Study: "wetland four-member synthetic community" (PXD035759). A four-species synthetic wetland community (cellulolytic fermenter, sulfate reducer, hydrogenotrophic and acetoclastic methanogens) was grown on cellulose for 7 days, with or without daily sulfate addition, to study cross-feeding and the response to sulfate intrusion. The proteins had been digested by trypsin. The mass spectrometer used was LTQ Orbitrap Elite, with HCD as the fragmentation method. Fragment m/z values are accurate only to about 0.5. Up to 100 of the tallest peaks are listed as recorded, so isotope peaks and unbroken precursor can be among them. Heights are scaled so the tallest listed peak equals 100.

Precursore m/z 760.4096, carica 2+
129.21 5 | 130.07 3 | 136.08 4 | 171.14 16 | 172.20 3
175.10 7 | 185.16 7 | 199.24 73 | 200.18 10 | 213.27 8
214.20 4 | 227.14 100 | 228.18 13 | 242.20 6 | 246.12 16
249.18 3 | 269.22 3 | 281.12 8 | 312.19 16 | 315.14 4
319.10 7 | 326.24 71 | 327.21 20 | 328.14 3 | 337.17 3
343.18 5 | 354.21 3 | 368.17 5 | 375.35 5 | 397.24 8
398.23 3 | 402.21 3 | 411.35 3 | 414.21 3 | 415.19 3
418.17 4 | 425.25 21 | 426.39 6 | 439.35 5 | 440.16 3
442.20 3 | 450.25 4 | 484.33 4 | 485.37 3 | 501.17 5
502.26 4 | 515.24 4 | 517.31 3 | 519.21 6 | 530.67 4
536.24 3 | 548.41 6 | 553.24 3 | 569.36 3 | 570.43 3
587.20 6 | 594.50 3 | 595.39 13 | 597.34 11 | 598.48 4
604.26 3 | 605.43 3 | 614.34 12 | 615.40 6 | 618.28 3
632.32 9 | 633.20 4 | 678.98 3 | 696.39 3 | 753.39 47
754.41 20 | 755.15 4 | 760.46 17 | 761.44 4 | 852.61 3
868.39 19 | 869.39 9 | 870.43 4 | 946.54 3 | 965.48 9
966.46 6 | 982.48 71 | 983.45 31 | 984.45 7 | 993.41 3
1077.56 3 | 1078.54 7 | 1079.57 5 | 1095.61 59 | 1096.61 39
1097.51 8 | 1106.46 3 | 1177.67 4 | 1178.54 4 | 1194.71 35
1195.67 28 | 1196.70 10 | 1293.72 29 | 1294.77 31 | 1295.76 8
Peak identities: 136.08 = imm. Y, 175.10 = y1, 199.24 = a2, 227.14 = b2, 246.12 = y2, 326.24 = b3, 375.35 = y3, 397.24 = a4, 425.25 = b4, 426.39 = b4 M+1, 595.39 = y5, 696.39 = y6, 753.39 = y7, 754.41 = y7 M+1, 868.39 = y8, 869.39 = y8 M+1, 965.48 = b10-NH3 or y9-NH3, 982.48 = y9, 983.45 = y9 M+1, 1077.56 = y10-H2O, 1078.54 = y10-NH3, 1079.57 = y10-NH3 M+1, 1095.61 = y10, 1096.61 = y10 M+1, 1177.67 = y11-NH3, 1194.71 = y11, 1195.67 = y11 M+1, 1293.72 = y12
Plausible peptides:
- IIVVLNDGTGYEAR	99%
PTMs: none
Formula: C67H110N18O22
Calculated mass: 1518.8042 Da
Precursor mass error: +0.3 ppm
Cleavages seen: 11 of 13
Protein match: Peptidase S1 and S6 chymotrypsin/Hap (Ccel_1719, B8I2S7)
Position in protein: 135-148
Protein's organism: Ruminiclostridium cellulolyticum
Observed mass: 1518.805 Da